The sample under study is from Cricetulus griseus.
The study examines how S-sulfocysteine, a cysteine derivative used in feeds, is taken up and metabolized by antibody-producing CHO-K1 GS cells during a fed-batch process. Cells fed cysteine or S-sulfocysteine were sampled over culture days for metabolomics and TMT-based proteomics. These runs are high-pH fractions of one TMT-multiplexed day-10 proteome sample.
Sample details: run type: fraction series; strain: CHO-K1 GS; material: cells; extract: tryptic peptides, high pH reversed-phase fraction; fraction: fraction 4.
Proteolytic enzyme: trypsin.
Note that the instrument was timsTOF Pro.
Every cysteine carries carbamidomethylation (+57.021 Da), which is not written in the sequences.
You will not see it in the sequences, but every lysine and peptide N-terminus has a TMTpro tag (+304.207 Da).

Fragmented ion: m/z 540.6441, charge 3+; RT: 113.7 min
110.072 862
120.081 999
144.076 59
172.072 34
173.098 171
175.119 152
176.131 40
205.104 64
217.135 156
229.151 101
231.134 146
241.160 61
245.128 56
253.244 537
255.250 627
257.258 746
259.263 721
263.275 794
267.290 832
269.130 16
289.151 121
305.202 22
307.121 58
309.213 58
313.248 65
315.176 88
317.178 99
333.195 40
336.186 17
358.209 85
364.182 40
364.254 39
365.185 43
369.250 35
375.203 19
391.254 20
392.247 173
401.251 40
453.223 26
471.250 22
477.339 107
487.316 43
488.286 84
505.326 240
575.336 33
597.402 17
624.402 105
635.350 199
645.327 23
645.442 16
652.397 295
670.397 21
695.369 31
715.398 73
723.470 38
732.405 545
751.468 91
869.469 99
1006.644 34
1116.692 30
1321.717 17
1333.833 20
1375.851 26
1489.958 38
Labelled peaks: 175.119 [y1] | 375.203 [y3] | 488.286 [y4] | 635.350 [y5] | 732.405 [y6] | 869.469 [y7] | 392.247 [b1] | 505.326 [b2] | 652.397 [b3] | 751.468 [b4] | 471.250 [y4-NH3] | 487.316 [b2-H2O] | 364.254 [a1] | 477.339 [a2] | 624.402 [a3] | 723.470 [a4] | 110.072 [Imm-H] | 120.081 [Imm-F]
Best match: SLFVHPFLAER (99%)
Modified residues: only the fixed ones | Elemental formula: C71[13C]7H119N17[15N]2O18 | Calculated mass: 1618.9156 Da | Error: -3.2 ppm | Matched intensity: 39% | Backbone bonds with an ion: 9 of 10